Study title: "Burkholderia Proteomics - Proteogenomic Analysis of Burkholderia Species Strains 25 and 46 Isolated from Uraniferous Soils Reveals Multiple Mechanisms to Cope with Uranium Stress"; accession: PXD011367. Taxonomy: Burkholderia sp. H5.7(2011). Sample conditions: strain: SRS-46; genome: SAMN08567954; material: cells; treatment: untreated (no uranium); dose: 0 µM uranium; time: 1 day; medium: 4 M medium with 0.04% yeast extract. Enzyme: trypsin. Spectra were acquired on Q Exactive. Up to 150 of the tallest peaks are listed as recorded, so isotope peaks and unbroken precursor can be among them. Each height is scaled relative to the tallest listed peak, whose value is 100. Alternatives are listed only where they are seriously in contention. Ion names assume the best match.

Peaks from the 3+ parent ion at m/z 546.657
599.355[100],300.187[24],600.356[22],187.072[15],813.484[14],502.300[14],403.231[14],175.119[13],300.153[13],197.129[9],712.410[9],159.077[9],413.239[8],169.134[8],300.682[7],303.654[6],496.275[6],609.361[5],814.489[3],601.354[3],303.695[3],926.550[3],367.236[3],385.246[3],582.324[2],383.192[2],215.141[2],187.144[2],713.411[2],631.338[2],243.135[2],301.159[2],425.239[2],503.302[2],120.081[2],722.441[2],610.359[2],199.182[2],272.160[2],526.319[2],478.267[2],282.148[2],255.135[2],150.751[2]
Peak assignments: 175.119 = y1 | 403.231 = y3 | 502.300 = y4 | 599.355 = y5 | 813.484 = y7 | 187.072 = b2 | 300.153 = b3 | 413.239 = b4 | 582.324 = y5-NH3 | 282.148 = b3-H2O | 159.077 = a2 | 272.160 = a3 | 385.246 = a4 | 169.134 = int PV-CO | 187.144 = int LT-CO | 197.129 = int PV | 215.141 = int LT | 243.135 = int LE | 425.239 = int PVVE | 301.159 = b3 iso1 | 503.302 = y4 iso1 | 600.356 = y5 iso1 | 601.354 = y5 iso2 | 814.489 = y7 iso1
Best hit: DALLEGLLTIPVVER
Probability correct: 99%
Modified residues: none
Chemical formula: C74H128N18O23
Backbone bonds with an ion: 8 of 14
From protein: Malate synthase G (glcB, A0AB73G1G5)
Neutral mass: 1636.949 Da
Residues whose order the peaks leave open: D1-A2, E5-L8, T9-I10, V13-E14